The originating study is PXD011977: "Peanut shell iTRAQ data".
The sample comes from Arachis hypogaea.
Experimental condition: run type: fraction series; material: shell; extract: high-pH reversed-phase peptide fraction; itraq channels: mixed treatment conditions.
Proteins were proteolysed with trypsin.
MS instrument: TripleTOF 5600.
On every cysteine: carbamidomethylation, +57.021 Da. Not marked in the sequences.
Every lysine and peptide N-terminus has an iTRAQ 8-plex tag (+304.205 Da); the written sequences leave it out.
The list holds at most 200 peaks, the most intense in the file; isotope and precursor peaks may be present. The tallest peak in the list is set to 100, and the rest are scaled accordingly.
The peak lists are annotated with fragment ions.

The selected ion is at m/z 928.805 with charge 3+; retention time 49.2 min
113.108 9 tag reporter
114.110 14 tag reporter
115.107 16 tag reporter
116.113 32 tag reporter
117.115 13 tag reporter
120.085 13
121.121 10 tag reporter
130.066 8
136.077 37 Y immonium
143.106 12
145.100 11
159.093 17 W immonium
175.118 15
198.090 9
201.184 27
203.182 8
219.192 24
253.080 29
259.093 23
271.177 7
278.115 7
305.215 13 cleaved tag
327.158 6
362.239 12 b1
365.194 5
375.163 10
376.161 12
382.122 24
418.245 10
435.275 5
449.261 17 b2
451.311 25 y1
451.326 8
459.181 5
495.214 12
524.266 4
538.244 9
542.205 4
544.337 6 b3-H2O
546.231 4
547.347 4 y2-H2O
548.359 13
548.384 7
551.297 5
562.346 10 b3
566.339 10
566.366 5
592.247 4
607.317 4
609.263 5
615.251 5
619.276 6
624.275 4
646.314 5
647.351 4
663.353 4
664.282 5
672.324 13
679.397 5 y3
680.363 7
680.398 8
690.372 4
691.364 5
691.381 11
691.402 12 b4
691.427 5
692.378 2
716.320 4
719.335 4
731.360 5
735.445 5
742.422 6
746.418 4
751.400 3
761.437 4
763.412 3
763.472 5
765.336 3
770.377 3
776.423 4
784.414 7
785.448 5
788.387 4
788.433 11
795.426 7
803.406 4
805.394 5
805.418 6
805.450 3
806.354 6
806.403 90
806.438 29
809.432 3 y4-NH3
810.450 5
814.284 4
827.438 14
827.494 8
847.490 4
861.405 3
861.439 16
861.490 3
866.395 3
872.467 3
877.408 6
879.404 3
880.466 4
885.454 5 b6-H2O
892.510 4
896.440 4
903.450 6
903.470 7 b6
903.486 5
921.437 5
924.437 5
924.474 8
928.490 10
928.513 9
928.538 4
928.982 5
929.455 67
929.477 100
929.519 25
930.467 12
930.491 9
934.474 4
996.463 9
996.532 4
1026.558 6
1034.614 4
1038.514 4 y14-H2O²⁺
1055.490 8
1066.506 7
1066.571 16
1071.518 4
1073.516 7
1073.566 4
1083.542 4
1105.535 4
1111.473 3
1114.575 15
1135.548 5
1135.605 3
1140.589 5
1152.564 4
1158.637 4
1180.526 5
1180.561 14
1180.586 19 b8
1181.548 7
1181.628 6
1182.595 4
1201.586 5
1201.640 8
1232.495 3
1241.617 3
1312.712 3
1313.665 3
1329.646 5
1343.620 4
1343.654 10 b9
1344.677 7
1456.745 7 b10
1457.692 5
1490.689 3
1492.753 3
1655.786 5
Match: GSIEDPYNYLQSWTFNNK
Probability: 0.99
Calculated monoisotopic mass: 2783.4016 Da; Bonds covered: 10 of 17; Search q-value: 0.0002; Order taken from the database: D5-P6, Y7-N8, Q11-F15